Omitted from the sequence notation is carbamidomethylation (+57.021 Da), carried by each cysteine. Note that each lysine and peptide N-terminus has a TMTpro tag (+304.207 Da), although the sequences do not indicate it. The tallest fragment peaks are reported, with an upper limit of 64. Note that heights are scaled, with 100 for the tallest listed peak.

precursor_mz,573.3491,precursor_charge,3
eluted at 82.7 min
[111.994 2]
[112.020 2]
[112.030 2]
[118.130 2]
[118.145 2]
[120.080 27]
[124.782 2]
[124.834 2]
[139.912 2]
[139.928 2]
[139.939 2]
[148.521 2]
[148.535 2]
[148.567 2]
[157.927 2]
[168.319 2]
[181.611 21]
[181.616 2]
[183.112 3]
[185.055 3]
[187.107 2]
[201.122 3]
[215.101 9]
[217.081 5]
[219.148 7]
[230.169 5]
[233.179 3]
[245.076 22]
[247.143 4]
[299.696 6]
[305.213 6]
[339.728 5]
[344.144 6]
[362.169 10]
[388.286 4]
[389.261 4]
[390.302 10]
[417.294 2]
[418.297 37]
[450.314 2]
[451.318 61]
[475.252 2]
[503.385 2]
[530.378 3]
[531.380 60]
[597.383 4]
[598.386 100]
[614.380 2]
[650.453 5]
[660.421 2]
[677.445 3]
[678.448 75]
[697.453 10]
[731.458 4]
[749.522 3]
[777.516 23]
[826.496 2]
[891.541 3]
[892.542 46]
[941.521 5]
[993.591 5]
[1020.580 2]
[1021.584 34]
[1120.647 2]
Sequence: IIFVDEVFK
Confidence: confident, 99%
Modifications: only the fixed ones | Formula: C71[13C]14H134N12[15N]4O20 | Monoisotopic mass: 1717.0311 Da | Mass error: -3.3 ppm | Bonds covered: 8 of 8 | Protein match: E3 ubiquitin-protein ligase UHRF1 (UHRF1, Q96T88) | Protein positions: 271-279 | Neutral mass: 1717.025 Da | Residues the ladder does not order: none
Peak assignments: 451.32 (y1); 598.39 (y2); 299.70 (y2^2); 697.45 (y3); 826.50 (y4); 941.52 (y5); 418.30 (b1); 531.38 (b2); 678.45 (b3); 777.52 (b4); 892.54 (b5); 1021.58 (b6); 1120.65 (b7); 390.30 (a1); 503.39 (a2); 650.45 (a3); 749.52 (a4); 993.59 (a6); 187.11 (internal VD-CO); 215.10 (internal VD); 217.08 (internal DE-CO); 219.15 (internal FV-CO); 245.08 (internal DE); 247.14 (internal FV); 344.14 (internal VDE); 362.17 (internal FVD); 475.25 (internal IFVD); 120.08 (imm. F); 305.21 (tag ion)

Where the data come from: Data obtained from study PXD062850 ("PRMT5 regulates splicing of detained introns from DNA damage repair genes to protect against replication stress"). The specimen is from Homo sapiens. The sample: material: Merkel cell carcinoma cells. The proteins were cleaved with trypsin. Fragment spectra were generated by HCD and measured on Orbitrap Eclipse.